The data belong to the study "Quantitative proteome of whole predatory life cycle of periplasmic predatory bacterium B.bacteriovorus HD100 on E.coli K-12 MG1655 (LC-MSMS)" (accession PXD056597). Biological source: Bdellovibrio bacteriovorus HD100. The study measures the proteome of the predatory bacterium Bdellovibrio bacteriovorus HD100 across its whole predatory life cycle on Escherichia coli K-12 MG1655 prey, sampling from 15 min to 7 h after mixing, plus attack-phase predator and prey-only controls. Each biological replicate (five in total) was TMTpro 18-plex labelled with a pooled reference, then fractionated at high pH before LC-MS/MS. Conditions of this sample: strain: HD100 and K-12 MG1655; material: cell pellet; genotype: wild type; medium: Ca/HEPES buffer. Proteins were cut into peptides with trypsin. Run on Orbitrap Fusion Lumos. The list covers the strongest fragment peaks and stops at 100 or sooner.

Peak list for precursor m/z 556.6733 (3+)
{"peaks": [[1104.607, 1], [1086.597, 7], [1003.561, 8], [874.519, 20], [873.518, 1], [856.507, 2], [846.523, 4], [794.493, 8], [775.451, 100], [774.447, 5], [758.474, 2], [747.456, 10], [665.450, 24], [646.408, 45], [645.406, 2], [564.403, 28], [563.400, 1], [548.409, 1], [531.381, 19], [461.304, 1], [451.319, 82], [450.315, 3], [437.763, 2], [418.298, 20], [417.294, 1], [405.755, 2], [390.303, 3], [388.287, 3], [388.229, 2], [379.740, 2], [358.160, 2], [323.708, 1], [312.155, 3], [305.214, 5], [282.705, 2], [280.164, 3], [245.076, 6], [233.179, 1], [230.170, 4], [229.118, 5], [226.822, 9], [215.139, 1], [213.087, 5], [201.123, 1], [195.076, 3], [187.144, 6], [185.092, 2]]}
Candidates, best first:
  [TMTpro]-LLDEVETLK[TMTpro] (0.99)
Modifications: a TMTpro tag on the N-terminus and a TMTpro tag on K9
Theoretical neutral mass: 1667.0002 Da
Mass error: -1.3 ppm
Bonds covered: 8 of 8
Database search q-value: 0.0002
Precursor neutral mass: 1666.998 Da
Order not shown by the fragments: none
What each peak is: [(187.144, "internal-TL-CO"), (201.123, "internal-LD-CO"), (215.139, "internal-TL"), (229.118, "internal-LD"), (245.076, "internal-DE"), (282.705, "y2^2"), (305.214, "tag ion"), (358.160, "internal-LDE"), (390.303, "a1"), (418.298, "b1"), (451.319, "y1"), (531.381, "b2"), (564.403, "y2"), (646.408, "b3"), (665.450, "y3"), (747.456, "a4"), (775.451, "b4"), (794.493, "y4"), (846.523, "a5"), (856.507, "b5-H2O"), (874.519, "b5"), (1003.561, "b6"), (1086.597, "b7-H2O"), (1104.607, "b7")]